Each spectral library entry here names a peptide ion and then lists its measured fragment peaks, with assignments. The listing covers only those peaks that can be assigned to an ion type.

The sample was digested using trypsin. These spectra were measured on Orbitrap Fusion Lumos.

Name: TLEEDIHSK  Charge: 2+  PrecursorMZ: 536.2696
110.071|96 = immonium H
129.102|167 = y1-H2O
147.113|151 = y1
187.144|999 = a2
215.139|220 = b2
234.145|108 = y2
371.205|228 = y3
484.288|126 = y4
599.315|99 = y5
728.358|225 = y6
839.393|250 = y7-H2O
857.399|702 = y7
Confidence: secure, 99%